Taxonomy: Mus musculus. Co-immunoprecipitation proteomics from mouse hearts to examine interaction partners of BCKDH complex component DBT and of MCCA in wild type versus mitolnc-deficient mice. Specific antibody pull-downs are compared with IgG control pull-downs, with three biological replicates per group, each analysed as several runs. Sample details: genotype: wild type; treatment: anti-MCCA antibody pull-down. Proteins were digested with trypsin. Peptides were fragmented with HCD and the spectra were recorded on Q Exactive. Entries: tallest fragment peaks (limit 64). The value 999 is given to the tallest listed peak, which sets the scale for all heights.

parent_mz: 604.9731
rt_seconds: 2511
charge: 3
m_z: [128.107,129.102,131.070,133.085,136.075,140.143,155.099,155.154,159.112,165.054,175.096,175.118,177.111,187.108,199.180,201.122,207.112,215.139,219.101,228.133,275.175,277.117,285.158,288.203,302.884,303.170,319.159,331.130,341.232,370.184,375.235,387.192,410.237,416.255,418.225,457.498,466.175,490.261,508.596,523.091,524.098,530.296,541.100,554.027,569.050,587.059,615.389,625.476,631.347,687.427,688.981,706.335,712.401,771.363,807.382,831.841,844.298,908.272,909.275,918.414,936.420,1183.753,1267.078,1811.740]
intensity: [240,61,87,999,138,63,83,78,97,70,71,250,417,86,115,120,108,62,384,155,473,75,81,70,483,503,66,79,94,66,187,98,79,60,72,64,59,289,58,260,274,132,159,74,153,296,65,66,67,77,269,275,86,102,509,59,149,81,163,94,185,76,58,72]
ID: (ac)-LFIGGLSFETTDDSLR
Certainty: 85%
Close rivals: something else (15%)
Chemical formula: C81H125N19O28
Calculated monoisotopic mass: 1811.8941 Da
Matched intensity: 34%
Assignments: a1 (128.107) | y1 (175.118) | internal IGG (228.133) | a2 (275.175) | b2-H2O (285.158) | y2 (288.203) | b2 (303.170) | y3 (375.235) | b3 (416.255) | y4 (490.261) | b5 (530.296) | y6 (706.335) | b7-H2O (712.401) | y7 (807.382) | y8-H2O (918.414) | y8 (936.420)